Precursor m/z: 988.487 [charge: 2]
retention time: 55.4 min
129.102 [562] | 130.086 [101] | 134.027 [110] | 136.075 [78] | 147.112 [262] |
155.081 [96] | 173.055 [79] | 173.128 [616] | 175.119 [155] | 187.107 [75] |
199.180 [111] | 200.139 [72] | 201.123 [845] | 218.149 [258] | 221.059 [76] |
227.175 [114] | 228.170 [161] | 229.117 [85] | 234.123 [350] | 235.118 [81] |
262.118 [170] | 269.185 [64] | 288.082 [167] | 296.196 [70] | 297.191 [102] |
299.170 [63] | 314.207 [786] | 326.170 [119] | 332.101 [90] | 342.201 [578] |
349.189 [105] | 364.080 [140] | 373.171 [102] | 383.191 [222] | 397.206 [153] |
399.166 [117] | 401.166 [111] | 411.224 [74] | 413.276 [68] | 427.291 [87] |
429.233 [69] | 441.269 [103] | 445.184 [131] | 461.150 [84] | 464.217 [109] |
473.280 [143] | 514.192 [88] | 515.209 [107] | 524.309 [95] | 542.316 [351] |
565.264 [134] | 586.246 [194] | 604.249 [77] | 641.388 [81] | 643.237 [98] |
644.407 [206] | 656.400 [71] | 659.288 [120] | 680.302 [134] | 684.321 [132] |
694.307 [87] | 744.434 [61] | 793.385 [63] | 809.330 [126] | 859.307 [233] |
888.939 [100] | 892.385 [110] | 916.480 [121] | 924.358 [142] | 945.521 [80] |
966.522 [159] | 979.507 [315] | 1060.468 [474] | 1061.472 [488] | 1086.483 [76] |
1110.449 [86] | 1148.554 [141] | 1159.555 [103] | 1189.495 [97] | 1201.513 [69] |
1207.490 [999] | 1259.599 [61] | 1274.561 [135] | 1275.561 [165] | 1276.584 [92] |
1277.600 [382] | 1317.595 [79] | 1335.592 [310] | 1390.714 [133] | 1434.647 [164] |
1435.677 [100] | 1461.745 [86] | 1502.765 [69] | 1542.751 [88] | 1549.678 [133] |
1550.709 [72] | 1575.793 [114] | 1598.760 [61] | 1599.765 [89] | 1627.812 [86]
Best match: SILLDVKPWDDETDMAK
ID confidence: 0.99
Alternative assignments: none in contention
Chemical formula: C87H138N20O30S
Share of listed intensity explained: 47%
Backbone bonds with an ion: 15 of 16
Taxon: Homo sapiens
Measured neutral mass: 1974.959 Da
Residues the ladder does not order: S1-I2
Annotation: y1-H2O (129.102), y1-NH3 (130.086), y1 (147.112), a2 (173.128), y2-H2O (200.139), b2 (201.123), y2 (218.149), b3-H2O (296.196), b3 (314.207), int. LLD (342.201), y3 (349.189), int. PWD (399.166), b4 (427.291), int. LLDV (441.269), int. DDET (461.150), y4 (464.217), int. PWDD (514.192), b5-H2O (524.309), b5 (542.316), y5 (565.264), y10++ (604.249), b6 (641.388), int. PWDDE (643.237), y11-H2O++ (659.288), y6 (694.307), y7 (809.330), y8 (924.358), y9 (1110.449), y10 (1207.490), y11 (1335.592), y12 (1434.647), y13 (1549.678)

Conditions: The sample was taken from Homo sapiens. Sample conditions: clinical group: histologically normal; time: adult; material: monocytes; extract: basic reversed-phase peptide fractionation; method: basic reversed-phase fractionation, LTQ Orbitrap Elite; fraction: 13. Peptide fragmentation: HCD.